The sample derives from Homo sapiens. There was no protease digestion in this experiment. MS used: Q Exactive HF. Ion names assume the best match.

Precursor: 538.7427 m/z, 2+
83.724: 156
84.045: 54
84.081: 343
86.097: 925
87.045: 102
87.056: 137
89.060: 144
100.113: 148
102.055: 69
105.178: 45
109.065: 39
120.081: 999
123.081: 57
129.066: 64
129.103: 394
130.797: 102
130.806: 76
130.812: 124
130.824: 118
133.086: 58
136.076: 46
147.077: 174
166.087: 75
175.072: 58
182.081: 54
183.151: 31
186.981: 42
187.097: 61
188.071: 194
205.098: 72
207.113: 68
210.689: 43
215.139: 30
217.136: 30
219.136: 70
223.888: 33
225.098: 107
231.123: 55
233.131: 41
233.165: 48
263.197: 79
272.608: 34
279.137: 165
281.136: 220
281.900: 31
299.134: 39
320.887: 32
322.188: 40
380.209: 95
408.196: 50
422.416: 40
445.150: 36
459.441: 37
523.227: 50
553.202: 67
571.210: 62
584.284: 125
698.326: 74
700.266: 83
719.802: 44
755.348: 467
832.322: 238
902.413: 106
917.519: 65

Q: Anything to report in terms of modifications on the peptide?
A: Nope.

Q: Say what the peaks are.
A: 166.087 [y1 +F]; 322.188 [y2 +R]; 584.284 [y4 +FD]; 698.326 [y5 +N]; 755.348 [y6 +G]; 902.413 [y7 +F]; 175.072 [b2 +SS]; 147.077 [a2]; 87.056 [N immonium]; 120.081 [F immonium]

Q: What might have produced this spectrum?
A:
  SSFGNFDRF (prob. 99%)

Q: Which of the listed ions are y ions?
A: y1, y2, y4, y5, y6 and y7.

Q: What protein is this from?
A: SAM domain-containing protein SAMSN-1 (SAMSN1, Q9NSI8), residues 22 to 30.

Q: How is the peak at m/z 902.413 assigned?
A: The ion at m/z 902.413 is y7, corresponding to the last 7 residues (FGNFDRF), charge 1+.

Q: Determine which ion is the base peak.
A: The peak at m/z 120.081 belongs to F immonium, i.e. the immonium ion of phenylalanine.